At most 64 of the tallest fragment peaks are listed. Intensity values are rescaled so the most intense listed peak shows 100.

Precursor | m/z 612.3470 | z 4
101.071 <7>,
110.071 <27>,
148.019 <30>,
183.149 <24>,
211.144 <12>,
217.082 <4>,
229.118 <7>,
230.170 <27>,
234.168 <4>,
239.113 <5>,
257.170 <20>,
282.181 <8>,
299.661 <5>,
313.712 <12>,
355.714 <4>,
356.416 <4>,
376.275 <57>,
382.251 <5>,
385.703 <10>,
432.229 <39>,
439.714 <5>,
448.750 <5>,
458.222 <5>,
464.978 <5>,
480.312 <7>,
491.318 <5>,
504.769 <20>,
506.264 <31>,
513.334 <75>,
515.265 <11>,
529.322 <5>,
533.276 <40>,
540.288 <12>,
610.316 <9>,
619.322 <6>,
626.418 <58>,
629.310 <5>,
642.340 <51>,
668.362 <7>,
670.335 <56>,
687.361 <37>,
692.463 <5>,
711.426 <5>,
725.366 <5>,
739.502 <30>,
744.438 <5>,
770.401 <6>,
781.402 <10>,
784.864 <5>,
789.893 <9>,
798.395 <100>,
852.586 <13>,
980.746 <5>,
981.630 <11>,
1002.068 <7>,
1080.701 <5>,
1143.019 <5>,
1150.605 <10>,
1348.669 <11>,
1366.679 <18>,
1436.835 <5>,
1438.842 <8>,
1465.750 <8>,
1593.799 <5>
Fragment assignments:
- 376.275: y1
- 513.334: y2
- 257.170: y2 2+
- 626.418: y3
- 313.712: y3 2+
- 739.502: y4
- 852.586: y5
- 981.630: y6
- 491.318: y6 2+
- 1080.701: y7
- 1438.842: y11
- 432.229: b2
- 533.276: b3
- 670.335: b4
- 798.395: b5
- 504.769: b7 2+
- 540.288: b8 2+
- 1150.605: b9
- 619.322: b10 2+
- 1366.679: b11
- 1465.750: b12
- 515.265: b3-H2O
- 439.714: b6-NH3 2+
- 610.316: b10-H2O 2+
- 1348.669: b11-H2O
- 642.340: a4
- 770.401: a5
- 183.149: int. PI-CO
- 211.144: int. PI
- 217.082: int. DT
- 229.118: int. EV
- 239.113: int. TH
- 282.181: int. PIA
- 101.071: imm(Q)
- 110.071: imm(H)
- 230.170: tag ion
Proposed peptides:
* [TMT6plex]-SDTHQPIAASEVELILHK[TMT6plex]: confident
PTMs: a TMT 6/10/11-plex tag on the N-terminus and a TMT 6/10/11-plex tag on K18
Calculated monoisotopic mass: 2445.3633 Da
Backbone bonds with an ion: 15 of 17

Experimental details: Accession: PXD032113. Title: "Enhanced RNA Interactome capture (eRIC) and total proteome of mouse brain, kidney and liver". This sample is of Mus musculus origin. Recorded for this sample: strain: C57BL/6J; genotype: wild type. The peptides come from proteins digested with trypsin. The instrument was Orbitrap Fusion Lumos.